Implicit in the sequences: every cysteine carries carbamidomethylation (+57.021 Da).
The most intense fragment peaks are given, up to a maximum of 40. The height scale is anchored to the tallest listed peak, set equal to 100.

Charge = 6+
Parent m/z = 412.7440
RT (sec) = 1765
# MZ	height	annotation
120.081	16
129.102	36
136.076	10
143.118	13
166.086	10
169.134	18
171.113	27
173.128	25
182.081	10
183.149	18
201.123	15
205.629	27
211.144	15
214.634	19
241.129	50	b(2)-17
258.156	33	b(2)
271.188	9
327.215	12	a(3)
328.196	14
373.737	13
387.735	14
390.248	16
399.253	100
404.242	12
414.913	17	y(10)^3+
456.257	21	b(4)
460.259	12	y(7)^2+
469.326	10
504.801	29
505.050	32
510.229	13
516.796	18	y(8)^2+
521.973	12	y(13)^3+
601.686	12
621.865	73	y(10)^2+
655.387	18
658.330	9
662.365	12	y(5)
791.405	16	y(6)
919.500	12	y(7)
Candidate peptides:
* TRPTPVQKHAIPIIKEKRDLM - probable
PTMs: none; Matched intensity: 34%; Bond coverage: 8 of 20; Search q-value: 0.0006; From protein: ATP-dependent RNA helicase DDX3X (DDX3X, O00571); Residues: 201-221; Organism: Homo sapiens; Measured neutral mass: 2470.420 Da; Termini: one end was not made by the enzyme

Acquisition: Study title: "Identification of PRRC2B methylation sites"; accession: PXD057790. Species: Homo sapiens. Recorded for this sample: strain: HEK 293T; extract: chymotrypsin digest. Proteins were digested with chymotrypsin. MS2 spectra: HCD, acquired on Q Exactive.